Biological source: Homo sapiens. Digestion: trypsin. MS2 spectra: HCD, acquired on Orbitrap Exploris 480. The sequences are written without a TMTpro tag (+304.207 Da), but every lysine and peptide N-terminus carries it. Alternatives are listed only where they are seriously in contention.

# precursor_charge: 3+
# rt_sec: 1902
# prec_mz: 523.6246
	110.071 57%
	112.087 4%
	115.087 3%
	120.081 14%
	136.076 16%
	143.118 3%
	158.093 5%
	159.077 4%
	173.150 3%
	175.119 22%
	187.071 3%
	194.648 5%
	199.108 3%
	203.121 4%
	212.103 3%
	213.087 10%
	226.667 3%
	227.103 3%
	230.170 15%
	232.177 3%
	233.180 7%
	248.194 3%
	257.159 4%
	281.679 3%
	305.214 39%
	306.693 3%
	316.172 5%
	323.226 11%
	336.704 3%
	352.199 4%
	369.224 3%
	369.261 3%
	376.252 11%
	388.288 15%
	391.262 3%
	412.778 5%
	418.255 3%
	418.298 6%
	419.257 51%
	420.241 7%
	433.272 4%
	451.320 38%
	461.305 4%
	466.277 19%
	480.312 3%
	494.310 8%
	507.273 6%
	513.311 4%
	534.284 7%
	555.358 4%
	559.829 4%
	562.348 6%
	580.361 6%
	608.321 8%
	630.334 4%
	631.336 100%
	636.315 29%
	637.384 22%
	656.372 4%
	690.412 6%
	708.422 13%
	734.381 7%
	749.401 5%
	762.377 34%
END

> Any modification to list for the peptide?
No modification to report.

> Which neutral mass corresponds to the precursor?
1567.852 Da, found by subtracting 1.00728 from the m/z and multiplying the difference by 3.

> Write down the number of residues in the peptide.
Residues: 9.

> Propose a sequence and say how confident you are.
NPDMVAGEK 99%

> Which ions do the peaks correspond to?
mz,ion
281.679,y2-H2O²⁺
305.214,intact tag
391.262,a1
419.257,b1
451.320,y1
562.348,y2-H2O
580.361,y2
631.336,b3
637.384,y3
690.412,y4-H2O
708.422,y4
734.381,a4
762.377,b4